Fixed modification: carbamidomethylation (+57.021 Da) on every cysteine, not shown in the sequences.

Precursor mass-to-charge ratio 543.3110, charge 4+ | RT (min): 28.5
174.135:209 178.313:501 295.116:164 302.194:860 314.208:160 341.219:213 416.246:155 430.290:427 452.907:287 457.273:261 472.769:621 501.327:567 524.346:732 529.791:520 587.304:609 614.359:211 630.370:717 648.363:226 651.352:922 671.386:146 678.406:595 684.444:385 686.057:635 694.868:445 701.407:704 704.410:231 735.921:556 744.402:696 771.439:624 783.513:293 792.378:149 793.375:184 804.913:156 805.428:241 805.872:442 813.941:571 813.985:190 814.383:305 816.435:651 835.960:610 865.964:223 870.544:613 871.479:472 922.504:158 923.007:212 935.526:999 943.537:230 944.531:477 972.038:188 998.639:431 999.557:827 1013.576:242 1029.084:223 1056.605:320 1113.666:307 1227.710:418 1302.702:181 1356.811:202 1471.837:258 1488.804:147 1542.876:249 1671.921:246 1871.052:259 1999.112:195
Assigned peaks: 174.14 c1; 302.19 c2; 430.29 c3; 472.77 c8(2+); 501.33 c4; 529.79 c9(2+); 587.30 c10(2+); 614.36 z11(2+); 630.37 c5; 648.36 c17(3+); 651.35 c11(2+); 678.41 z12(2+); 684.44 z6; 686.06 c18(3+); 694.87 c12(2+); 701.41 c6; 735.92 z13(2+); 744.40 c13(2+); 771.44 z14(2+); 783.51 z7; 816.44 c7; 835.96 z15(2+); 865.96 c15(2+); 870.54 z8; 871.48 z16(2+); 922.50 c16(2+); 923.01 c16(2+) 13C; 935.53 z17(2+); 943.54 y17(2+); 944.53 c8; 972.04 c17(2+); 998.64 z9; 999.56 z18(2+); 1113.67 z10; 1227.71 z11; 1356.81 z12+H; 1471.84 z13+H; 1542.88 z14+H; 1671.92 z15+H; 1871.05 z17+H; 1999.11 z18+H
Suggested sequence: RQKAEADKNDKSVKDLVIL (secure, 99%)
Mods: none
Chemical formula: C93H164N28O31
Monoisotopic mass: 2169.2117 Da
Error: +1.5 ppm
Explained intensity: 75%
Bonds covered: 17 of 18
From protein: Heat shock protein HSP 90-alpha (HSP90AA1, P07900)
Neutral mass: 2169.215 Da
Order not fixed by the main ion series: K14-D15

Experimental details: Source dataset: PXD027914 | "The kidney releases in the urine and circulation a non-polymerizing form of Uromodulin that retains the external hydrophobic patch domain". Sample origin: Homo sapiens. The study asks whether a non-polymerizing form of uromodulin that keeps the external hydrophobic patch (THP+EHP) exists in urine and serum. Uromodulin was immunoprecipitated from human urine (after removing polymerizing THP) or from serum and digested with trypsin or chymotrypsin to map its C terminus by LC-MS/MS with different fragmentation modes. Experimental condition: method: Orbitrap Fusion Lumos, chymotrypsin digest, EThcD. Digestion protease: chymotrypsin. Fragmentation was done with EThcD.